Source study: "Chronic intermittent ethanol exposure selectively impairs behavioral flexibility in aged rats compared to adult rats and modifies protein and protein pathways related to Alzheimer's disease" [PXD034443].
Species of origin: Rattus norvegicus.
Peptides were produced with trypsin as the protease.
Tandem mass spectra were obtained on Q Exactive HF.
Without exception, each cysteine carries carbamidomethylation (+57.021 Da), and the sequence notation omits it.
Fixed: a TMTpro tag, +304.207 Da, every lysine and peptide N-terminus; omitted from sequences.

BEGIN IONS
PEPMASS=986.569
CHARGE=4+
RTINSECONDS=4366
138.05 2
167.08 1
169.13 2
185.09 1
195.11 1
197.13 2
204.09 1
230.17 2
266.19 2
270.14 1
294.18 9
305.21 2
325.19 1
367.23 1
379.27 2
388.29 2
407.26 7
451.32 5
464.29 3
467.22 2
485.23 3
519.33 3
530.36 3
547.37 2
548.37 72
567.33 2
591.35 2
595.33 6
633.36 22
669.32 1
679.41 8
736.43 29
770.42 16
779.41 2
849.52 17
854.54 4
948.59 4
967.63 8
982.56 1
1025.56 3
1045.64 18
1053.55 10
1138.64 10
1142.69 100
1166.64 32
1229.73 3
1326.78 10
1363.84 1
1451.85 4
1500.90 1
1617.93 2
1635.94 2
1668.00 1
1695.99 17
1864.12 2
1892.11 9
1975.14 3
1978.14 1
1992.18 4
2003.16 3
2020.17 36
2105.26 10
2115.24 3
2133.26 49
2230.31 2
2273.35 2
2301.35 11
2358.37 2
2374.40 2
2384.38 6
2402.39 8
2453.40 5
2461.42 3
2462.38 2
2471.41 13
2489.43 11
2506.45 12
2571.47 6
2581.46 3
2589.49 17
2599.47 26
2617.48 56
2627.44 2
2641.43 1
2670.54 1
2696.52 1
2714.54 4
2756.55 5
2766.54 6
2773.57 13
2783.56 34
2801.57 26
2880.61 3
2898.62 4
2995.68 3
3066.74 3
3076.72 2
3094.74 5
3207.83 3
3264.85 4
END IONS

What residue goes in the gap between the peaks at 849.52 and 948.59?
For a gap of 99.07, the match is valine (V), with residue mass 99.07.

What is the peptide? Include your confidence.
RGDHPWIPKPVQIPATSQPSPPVLGMPK, probability 0.99

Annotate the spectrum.
167.08 is int(PS-H2O) | 169.13 is int(PV-CO) | 185.09 is int(PS) | 195.11 is int(PP) | 197.13 is int(PV) | 270.14 is int(PAT) | 294.18 is int(PPV) | 305.21 is whole tag | 325.19 is int(PVQ) | 367.23 is int(PVLG) | 407.26 is int(PPVL) | 451.32 is y1 | 464.29 is int(PPVLG) | 485.23 is int(PATSQ) | 530.36 is y2-H2O | 548.37 is y2 | 591.35 is int(PSPPVL) | 595.33 is int(PPVLGM) | 633.36 is b3 | 679.41 is y3 | 736.43 is y4 | 770.42 is b4 | 849.52 is y5 | 854.54 is int(PKPVQ) | 948.59 is y6 | 967.63 is int(PKPVQI) | 1025.56 is a6 | 1045.64 is y7 | 1053.55 is b6 | 1138.64 is a7 | 1142.69 is y8 | 1166.64 is b7 | 1229.73 is y9 | 1326.78 is y10 | 1668.00 is a9 | 1695.99 is b9 | 1864.12 is a11 | 1892.11 is b11 | 1992.18 is a12 | 2003.16 is b12-NH3 | 2020.17 is b12 | 2105.26 is a13 | 2115.24 is b13-H2O | 2133.26 is b13 | 2230.31 is b14 | 2273.35 is a15 | 2301.35 is b15 | 2374.40 is a16 | 2384.38 is b16-H2O | 2402.39 is b16 | 2461.42 is a17 | 2471.41 is b17-H2O | 2489.43 is b17 | 2589.49 is a18 | 2599.47 is b18-H2O | 2617.48 is b18 | 2696.52 is b19-H2O | 2714.54 is b19 | 2773.57 is a20 | 2783.56 is b20-H2O | 2801.57 is b20 | 2880.61 is b21-H2O | 2898.62 is b21 | 2995.68 is b22 | 3066.74 is a23 | 3076.72 is b23-H2O | 3094.74 is b23 | 3207.83 is b24 | 3264.85 is b25

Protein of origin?
Microtubule-associated protein 6 (Map6, Q63560), residues 166 to 193.

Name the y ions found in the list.
y1, y2, y3, y4, y5, y6, y7, y8, y9 and y10.

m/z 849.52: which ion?
The identity of the m/z 849.52 peak is y5: the last 5 residues (LGMPK), charge 1+.

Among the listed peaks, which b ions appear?
b3, b4, b6, b7, b9, b11, b12, b13, b14, b15, b16, b17, b18, b19, b20, b21, b22, b23, b24 and b25.